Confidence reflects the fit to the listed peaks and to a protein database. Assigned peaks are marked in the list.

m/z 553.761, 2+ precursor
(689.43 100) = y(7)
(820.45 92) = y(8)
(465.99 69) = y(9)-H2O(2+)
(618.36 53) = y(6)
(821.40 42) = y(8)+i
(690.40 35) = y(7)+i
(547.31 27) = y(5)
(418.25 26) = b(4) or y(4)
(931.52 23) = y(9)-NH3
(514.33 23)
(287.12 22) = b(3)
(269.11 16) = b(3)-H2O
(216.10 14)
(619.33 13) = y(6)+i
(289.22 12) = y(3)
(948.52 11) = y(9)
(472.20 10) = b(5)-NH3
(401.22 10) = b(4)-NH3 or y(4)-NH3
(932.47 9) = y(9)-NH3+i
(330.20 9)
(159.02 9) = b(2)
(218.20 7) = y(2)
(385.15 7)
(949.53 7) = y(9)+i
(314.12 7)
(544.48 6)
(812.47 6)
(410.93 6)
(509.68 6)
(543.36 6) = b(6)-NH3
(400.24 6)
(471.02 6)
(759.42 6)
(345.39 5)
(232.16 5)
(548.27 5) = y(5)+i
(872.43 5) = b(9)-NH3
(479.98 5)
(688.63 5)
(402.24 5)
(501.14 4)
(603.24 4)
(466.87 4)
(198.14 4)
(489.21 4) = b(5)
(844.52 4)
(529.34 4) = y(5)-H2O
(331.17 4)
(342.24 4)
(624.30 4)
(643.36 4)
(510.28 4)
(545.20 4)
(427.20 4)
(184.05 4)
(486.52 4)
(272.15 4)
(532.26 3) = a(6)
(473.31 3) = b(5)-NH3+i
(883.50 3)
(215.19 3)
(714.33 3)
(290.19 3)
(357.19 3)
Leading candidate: ASQMAAEEAAK - 0.99
Formula: C44H75N13O18S
Calculated mass: 1105.5074 Da
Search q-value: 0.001

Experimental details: Sample conditions: organism: enrichment culture (Acetobacterium wieringae and Comamonas sp.); material: cells; medium: H2/bicarbonate minimal medium; treatment: no isoprene; time: 10 days. Proteins were digested with trypsin. Spectra from Orbitrap Fusion Lumos, fragmentation method HCD. Low-resolution MS/MS; allow 0.5 m/z on fragment masses.